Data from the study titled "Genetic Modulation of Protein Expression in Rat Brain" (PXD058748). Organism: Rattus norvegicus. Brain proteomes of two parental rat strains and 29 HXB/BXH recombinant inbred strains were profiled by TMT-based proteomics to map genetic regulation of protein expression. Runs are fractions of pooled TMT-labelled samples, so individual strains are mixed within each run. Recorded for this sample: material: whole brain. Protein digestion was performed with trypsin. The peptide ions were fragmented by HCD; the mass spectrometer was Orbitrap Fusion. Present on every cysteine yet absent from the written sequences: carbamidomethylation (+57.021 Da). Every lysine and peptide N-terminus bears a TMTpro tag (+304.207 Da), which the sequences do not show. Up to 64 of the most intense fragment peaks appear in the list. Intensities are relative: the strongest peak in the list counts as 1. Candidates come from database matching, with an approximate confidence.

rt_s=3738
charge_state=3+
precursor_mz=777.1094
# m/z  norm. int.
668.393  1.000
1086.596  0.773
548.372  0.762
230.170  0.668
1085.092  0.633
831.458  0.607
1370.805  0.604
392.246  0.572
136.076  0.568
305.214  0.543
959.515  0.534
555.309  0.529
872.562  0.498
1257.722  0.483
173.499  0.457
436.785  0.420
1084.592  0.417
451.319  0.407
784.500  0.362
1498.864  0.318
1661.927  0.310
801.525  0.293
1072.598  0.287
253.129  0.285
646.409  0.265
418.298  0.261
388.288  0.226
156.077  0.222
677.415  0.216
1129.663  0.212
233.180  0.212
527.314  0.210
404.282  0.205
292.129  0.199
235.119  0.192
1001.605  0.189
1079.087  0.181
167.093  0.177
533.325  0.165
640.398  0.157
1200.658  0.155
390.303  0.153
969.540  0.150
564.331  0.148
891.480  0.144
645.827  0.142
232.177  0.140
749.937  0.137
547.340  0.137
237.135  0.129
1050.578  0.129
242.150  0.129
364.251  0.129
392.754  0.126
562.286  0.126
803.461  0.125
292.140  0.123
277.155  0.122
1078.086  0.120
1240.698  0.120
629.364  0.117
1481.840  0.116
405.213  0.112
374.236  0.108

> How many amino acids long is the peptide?
Number of residues: 14.

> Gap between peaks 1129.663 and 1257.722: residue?
The gap amounts to 128.059; the matching residue is glutamine (Q) at residue mass 128.059.

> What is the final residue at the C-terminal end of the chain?
K, lysine.

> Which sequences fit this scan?
SYLYQLQQEAPRPK
Posterior probability: 99%

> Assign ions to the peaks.
136.08  immonium Y
242.15  int(QL)
277.16  int(YL)
292.13  int(YQ)
305.21  cleaved tag
364.25  a1
392.25  b1
392.75  y4-NH3++
405.21  int(LYQ)
436.79  y5++
451.32  y1
527.31  a2
548.37  y2
555.31  b2
629.36  y8++
640.40  a3
668.39  b3
749.94  y10++
784.50  y4-NH3
801.53  y4
803.46  a4
831.46  b4
872.56  y5
891.48  b12++
959.52  b5
969.54  y13++
1001.61  y6
1072.60  b6
1129.66  y7
1200.66  b7
1240.70  y8-NH3
1257.72  y8
1370.81  y9
1481.84  y10-NH3
1498.86  y10
1661.93  y11

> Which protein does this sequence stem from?
Chimaerin (Chn2, A6K0U4), residues 28 to 41.

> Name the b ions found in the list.
b1, b2, b3, b4, b5, b6, b7 and b12.

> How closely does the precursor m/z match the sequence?
Theoretical m/z 777.1102; mass error -1.0 ppm.

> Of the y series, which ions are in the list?
y1, y2, y4, y5, y6, y7, y8, y9, y10, y11 and y13.